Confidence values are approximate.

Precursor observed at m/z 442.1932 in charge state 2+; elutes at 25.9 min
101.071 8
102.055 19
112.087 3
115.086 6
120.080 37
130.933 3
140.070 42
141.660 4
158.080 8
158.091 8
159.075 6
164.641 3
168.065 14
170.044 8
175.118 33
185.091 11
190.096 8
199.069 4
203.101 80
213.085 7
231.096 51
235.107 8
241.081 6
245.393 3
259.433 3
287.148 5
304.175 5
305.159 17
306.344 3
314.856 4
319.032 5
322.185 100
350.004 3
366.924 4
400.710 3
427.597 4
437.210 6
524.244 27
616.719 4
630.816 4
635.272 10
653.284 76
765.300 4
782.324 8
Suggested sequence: TEESDFR
Assignment confidence: firm, 99%
Also possible: -
Monoisotopic mass: 882.3719 Da
Mass error: -0.1 ppm
Intensity explained: 73%
Precursor neutral mass: 882.372 Da
Fragment annotation: y(1) +R 175.118 | y(2) +F 322.185 | y(3) +D 437.210 | y(4) +S 524.244 | y(5) +E 653.284 | y(6) +E 782.324 | b(2) +TE 231.096 | y(1)-NH3 158.091 | y(2)-H2O 304.175 | y(2)-NH3 305.159 | y(5)-H2O 635.272 | y(6)-NH3 765.300 | b(2)-H2O 213.085 | a(2) 203.101 | immonium E 102.055 | immonium R-NH3 112.087 | immonium F 120.080

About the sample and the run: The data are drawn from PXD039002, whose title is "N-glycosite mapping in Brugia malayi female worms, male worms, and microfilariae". The sample was prepared from Brugia malayi. Digestion: trypsin. The instrument used was Q Exactive.